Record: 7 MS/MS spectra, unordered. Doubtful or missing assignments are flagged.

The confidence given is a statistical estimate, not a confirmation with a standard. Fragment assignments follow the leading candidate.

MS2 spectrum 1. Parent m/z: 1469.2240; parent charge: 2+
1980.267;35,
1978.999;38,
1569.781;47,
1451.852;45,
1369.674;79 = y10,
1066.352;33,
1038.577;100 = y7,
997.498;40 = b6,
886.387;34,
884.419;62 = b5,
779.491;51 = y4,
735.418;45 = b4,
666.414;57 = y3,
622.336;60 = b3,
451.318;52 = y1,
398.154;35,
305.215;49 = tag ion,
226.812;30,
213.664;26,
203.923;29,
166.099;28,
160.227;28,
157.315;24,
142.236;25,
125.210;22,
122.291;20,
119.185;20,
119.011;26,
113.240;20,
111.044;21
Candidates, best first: {"[+304.2071]-TDTLC[+45.9877]LNNTEISEN[+0.9840]GSDLSQK[+304.2071]": 0.90}
From protein: Ankycorbin (Rai14, Q9EP71)
Location: 465-485

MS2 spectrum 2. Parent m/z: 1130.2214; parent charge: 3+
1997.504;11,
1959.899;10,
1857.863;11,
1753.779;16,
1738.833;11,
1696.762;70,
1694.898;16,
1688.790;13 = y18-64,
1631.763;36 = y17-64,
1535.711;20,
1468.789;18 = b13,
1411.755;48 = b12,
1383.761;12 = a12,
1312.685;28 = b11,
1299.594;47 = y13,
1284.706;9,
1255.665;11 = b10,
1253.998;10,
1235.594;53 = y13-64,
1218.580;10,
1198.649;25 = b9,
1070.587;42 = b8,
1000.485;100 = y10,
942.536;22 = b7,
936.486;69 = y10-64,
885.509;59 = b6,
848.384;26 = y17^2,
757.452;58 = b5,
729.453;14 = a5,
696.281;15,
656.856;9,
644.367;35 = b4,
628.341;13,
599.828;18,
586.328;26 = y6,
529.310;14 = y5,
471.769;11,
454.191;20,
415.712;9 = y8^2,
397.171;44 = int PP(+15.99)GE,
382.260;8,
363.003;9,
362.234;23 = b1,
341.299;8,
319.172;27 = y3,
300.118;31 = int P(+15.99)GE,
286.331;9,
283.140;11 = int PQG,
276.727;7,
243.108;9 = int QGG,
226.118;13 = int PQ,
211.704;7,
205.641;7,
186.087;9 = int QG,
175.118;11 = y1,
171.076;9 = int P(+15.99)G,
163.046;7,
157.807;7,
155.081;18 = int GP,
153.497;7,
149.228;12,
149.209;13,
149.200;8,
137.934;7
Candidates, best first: {"(+304.21)-GPQGLQGQQGGVGPAGPP(+15.99)GEP(+15.99)GEP(+15.99)GPM(+15.99)GPIGSR": 0.50, "(+304.21)-GPQGLQGQQGGVGPAGPP(+15.99)GEP(+15.99)GEP(+15.99)GP(+15.99)MGPIGSR": 0.15}

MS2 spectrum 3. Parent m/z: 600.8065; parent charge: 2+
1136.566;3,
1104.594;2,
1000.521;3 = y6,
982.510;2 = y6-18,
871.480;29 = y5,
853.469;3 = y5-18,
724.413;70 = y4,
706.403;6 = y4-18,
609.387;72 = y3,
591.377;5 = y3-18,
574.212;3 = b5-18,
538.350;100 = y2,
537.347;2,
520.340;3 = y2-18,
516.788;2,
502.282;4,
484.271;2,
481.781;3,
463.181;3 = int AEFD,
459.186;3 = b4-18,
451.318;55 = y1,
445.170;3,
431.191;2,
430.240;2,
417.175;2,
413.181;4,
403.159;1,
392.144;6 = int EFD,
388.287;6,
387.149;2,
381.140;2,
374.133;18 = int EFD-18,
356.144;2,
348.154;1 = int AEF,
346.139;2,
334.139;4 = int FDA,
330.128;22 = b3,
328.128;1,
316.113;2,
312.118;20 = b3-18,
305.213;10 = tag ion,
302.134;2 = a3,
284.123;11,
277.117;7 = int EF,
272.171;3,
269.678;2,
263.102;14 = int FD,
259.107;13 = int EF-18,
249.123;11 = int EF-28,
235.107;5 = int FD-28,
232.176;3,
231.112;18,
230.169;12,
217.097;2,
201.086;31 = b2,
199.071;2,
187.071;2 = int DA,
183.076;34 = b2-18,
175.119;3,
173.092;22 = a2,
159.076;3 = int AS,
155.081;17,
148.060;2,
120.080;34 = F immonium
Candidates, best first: {"EAEFDASK(+304.21)": 0.99}
Calculated mass: 1199.5995 Da
Intensity explained: 83%
From protein: Myosin light chain 3 (Myl3, P09542)
Location: 43-50
Order taken from the database: E1-A2

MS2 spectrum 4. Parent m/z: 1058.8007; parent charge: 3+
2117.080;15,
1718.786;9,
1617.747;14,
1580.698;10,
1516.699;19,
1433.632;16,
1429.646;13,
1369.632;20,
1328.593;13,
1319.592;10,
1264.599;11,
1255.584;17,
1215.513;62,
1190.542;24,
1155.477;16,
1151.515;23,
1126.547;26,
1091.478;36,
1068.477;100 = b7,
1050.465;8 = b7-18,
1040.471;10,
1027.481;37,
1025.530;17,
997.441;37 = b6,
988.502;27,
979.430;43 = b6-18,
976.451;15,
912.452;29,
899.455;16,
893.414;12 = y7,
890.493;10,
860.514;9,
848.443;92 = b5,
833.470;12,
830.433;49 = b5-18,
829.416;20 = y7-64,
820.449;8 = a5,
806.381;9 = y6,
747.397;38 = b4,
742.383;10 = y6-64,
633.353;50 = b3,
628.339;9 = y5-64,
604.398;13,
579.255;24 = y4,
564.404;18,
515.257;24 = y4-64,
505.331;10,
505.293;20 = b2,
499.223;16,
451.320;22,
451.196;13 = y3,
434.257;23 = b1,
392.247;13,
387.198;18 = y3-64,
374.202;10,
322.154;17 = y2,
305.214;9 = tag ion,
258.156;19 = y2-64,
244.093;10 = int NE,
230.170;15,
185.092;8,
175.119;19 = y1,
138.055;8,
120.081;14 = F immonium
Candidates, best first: {"[+304.2071]-EAQNTC[+45.9877]AMLTTFNEVDM[+31.9898]SNIQEM[+15.9949]R": 0.40}

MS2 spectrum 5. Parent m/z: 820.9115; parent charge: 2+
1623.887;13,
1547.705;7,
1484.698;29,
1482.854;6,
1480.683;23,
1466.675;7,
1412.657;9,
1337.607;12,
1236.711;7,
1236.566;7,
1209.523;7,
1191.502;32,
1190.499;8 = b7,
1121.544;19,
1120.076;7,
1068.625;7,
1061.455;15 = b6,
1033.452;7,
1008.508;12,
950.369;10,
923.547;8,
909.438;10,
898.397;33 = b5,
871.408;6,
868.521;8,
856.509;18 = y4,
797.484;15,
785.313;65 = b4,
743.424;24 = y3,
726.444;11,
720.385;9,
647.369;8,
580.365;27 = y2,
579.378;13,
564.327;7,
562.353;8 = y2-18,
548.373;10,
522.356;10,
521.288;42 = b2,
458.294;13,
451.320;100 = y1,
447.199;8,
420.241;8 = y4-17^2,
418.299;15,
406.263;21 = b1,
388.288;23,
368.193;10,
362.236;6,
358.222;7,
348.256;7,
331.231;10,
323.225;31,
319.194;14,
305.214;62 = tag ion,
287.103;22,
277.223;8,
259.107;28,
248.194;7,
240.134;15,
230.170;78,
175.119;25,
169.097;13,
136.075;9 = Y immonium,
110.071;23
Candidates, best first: {"[+304.2071]-TN[+0.9840]C[+45.9877]DLYEK[+304.2071]": 0.90}
From protein: Albumin (Alb, P07724)
Location: 414-421

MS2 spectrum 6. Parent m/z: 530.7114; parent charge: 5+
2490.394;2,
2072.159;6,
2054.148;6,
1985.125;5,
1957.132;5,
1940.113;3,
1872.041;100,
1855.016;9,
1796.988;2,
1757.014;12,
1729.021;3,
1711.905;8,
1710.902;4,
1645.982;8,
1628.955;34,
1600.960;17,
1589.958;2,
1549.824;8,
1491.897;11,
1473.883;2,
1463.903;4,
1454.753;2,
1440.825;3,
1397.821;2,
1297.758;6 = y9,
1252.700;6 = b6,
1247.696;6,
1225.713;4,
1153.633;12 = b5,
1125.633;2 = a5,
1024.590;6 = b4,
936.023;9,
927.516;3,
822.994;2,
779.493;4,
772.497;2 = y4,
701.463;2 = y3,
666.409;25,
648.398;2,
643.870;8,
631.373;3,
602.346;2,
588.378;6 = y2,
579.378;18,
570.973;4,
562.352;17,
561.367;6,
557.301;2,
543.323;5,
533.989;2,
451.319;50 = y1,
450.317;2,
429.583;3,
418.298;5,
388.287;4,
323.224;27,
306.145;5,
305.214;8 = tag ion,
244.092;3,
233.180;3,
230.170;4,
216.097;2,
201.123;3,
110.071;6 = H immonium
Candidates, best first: {"(+304.21)-K(+304.21)GDDEVVTSSHLAIHK(+304.21) picked at isotope +1": 0.99}
Calculated mass: 2647.5115 Da
Intensity explained: 20%
From protein: Titin (Ttn, A2ASS6)
Location: 20723-20738
Order taken from the database: K1-D4, T8-L12

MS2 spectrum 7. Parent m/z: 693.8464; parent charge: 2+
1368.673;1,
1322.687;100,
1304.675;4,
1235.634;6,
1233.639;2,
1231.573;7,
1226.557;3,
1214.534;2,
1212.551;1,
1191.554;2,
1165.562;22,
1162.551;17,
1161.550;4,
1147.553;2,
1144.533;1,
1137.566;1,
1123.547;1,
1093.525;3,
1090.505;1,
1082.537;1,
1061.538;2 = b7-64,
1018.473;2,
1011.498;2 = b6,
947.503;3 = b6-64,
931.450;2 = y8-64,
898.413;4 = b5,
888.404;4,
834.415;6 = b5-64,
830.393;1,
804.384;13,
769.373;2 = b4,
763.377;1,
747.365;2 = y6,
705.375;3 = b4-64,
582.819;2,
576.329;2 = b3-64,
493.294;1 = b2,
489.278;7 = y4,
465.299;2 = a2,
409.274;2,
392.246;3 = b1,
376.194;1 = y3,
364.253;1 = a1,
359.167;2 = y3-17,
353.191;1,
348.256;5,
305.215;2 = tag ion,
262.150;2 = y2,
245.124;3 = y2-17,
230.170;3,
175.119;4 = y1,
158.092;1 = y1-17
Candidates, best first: {"(+304.21)-STM(+15.99)Q(+0.98)ELNSR": 0.90}
Calculated mass: 1385.6781 Da
Intensity explained: 21%
From protein: Keratin, type I cytoskeletal 9 (KRT9, P35527)
Location: 155-163
Order taken from the database: none

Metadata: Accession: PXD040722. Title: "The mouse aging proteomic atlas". Species: Mus musculus. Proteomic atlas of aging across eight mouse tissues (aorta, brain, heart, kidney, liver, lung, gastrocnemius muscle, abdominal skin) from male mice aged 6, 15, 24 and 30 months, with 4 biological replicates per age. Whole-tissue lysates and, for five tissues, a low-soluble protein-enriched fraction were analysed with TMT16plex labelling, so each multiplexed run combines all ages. Protein digestion was performed with trypsin. The data come from Orbitrap Fusion Lumos.